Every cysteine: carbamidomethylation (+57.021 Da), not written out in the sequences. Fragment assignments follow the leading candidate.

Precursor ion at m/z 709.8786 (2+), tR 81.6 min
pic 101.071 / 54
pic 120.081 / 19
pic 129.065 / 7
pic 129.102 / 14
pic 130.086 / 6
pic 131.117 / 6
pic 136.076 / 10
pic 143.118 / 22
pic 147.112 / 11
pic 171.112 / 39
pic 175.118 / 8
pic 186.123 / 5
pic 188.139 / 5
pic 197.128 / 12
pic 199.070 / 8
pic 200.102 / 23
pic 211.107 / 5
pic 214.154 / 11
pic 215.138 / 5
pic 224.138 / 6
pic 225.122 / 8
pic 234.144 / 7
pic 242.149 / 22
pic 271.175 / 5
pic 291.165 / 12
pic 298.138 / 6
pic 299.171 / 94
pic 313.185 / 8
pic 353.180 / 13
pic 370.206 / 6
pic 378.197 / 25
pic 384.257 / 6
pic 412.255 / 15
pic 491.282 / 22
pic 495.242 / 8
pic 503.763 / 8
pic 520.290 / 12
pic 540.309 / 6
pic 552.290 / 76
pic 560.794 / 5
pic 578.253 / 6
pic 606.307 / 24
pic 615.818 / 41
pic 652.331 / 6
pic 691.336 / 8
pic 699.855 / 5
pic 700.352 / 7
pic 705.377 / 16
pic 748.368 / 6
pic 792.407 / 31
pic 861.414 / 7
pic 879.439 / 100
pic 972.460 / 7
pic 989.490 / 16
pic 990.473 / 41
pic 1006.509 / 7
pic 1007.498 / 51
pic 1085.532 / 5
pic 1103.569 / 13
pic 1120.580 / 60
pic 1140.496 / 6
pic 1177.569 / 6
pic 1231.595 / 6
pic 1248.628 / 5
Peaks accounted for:
147.112  y1 +K
234.144  y2 +S
291.165  y3 +G
378.197  y4 +S
491.282  y5 +L
606.307  y6 +D
705.377  y7 +V
792.407  y8 +S
879.439  y9 +S
1007.498  y10 +Q
1120.580  y11 +L
560.794  y11++
1248.628  y12 +Q
171.112  b2 +VA
299.171  b3 +Q
412.255  b4 +L
540.309  b5 +Q
129.102  y1-H2O
130.086  y1-NH3
989.490  y10-H2O
990.473  y10-NH3
495.242  y10-H2O++
615.818  y12-H2O++
143.118  a2
271.175  a3
384.257  a4
200.102  internal AQ
214.154  internal QL-CO
242.149  internal QL
313.185  internal AQL
370.206  internal QLQ
101.071  Q immonium
First choice: VAQLQSSVDLSGSK
Estimated confidence: 0.99
Modifications: none
Elemental formula: C59H103N17O23
Error: +1.0 ppm
Organism: Homo sapiens
Observed mass: 1417.743 Da
Stretches of unproven order: V1-A2

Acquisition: Taxonomy: Homo sapiens. Experimental condition: material: colorectal tissue, microdissected cells (FFPE); clinical group: normal mucosa. The method of fragmentation was HCD.